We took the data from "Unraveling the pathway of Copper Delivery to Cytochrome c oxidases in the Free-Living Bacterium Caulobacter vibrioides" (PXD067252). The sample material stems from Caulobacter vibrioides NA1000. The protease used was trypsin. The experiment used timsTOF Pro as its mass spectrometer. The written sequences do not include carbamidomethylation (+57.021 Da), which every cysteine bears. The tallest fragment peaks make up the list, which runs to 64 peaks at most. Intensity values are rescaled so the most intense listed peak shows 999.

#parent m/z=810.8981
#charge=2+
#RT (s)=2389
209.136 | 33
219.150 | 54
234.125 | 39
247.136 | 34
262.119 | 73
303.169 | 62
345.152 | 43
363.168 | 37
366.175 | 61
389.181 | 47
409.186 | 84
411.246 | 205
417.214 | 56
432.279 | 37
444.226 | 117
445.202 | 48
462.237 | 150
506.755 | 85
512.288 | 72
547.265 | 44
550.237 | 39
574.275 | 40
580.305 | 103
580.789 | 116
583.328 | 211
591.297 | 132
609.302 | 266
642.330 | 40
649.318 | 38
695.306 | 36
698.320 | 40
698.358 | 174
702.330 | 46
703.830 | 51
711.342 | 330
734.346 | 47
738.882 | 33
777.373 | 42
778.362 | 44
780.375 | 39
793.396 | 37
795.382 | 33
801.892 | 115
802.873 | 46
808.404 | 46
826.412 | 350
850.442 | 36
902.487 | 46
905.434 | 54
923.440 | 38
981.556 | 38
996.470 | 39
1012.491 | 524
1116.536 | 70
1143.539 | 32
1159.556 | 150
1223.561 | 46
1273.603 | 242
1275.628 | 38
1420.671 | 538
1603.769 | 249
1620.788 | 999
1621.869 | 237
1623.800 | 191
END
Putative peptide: TVFNFWQDATHVR
Assignment confidence: high, 99%
Mods: none
Elemental formula: C75H105N21O20
Share of listed intensity explained: 66%
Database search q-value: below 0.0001
Protein match: Prolyl endopeptidase family (CCNA_03801, A0A0H3CCK4)
Position in protein: 132-144
Species: Caulobacter vibrioides
Precursor neutral mass: 1619.782 Da
Labelled peaks:
- y3+, 411.246
- y4+, 512.288
- y5+, 583.328
- y6+, 698.358
- y7+, 826.412
- y8+, 1012.491
- y8++, 506.755
- y9+, 1159.556
- y10+, 1273.603
- y11+, 1420.671
- b4+, 462.237
- b5+, 609.302
- b6+, 795.382
- b7+, 923.440
- y7-H2O+, 808.404
- y11-NH3++, 702.330
- b4-H2O+, 444.226
- b4-NH3+, 445.202
- b5-H2O+, 591.297
- b6-H2O+, 777.373
- b6-NH3+, 778.362
- b7-H2O+, 905.434
- prec-H2O++, 801.892
- prec+, 1620.788
- int. FN-CO, 234.125
- int. FN, 262.119
- int. FNF, 409.186